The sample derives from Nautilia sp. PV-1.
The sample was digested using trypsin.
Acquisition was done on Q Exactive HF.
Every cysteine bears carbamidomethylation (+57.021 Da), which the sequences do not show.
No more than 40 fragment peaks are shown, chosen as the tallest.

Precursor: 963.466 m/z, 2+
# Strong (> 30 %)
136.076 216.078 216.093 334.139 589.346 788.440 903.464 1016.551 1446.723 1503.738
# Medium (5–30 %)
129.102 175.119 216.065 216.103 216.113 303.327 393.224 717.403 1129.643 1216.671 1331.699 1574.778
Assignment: YSTAGDDSILDAQPVFAR (99%)
Modified residues: none
Molecular formula: C84H128N22O30
Share of listed intensity explained: 76%
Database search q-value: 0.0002
Interpreted peaks: 1016.551 [y9], 589.346 [y5], 788.440 [y7], 903.464 [y8], 1503.738 [y14], 334.139 [b3-H2O], 136.076 [immonium Y], 1446.723 [y13], 1331.699 [y12], 717.403 [y6], 393.224 [y3], 1216.671 [y11], 1129.643 [y10], 1574.778 [y15], 175.119 [y1]